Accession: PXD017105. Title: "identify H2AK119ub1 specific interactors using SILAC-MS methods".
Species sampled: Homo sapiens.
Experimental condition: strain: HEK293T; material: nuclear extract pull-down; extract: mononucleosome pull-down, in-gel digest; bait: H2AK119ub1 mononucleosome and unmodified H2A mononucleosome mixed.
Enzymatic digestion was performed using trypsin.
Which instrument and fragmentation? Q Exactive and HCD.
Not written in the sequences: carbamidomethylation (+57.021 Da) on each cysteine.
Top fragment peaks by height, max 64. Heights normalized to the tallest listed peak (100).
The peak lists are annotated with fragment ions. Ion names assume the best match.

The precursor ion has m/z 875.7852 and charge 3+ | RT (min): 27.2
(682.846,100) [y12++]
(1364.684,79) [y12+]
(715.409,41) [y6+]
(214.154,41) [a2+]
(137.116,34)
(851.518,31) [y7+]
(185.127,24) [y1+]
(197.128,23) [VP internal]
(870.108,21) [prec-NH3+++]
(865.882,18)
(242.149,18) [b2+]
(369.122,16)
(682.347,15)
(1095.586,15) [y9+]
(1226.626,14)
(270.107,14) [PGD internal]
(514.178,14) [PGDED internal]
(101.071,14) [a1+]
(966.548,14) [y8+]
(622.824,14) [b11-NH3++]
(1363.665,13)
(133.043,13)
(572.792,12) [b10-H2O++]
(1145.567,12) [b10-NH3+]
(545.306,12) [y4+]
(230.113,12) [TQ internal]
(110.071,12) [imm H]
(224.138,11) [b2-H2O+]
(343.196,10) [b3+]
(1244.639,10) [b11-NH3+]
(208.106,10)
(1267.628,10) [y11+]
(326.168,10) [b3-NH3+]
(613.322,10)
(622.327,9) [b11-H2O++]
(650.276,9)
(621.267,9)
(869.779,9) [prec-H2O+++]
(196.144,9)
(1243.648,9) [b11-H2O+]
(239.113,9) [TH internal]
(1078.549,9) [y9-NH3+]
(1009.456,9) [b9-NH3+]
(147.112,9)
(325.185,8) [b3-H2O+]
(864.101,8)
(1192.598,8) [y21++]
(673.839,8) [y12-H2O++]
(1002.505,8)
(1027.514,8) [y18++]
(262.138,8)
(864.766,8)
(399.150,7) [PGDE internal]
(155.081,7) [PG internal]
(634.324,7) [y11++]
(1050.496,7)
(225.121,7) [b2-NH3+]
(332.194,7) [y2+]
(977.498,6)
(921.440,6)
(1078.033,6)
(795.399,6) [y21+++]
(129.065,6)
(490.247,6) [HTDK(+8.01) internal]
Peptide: QLTQTTHTDK(+8.01)VPGDEDK(+8.01)GINVFR(+10.01)
Chance of being right: 0.99
Other candidates: none
Monoisotopic mass: 2624.3405 Da
Explained intensity: 74%
Bond coverage: 12 of 22
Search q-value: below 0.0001
Protein match: Proliferation marker protein Ki-67 (MKI67, P46013)
Organism: Homo sapiens
Order not shown by the fragments: Q1-L2, Q4-T5, T6-V11, G13-D14, G18-I19, N20-V21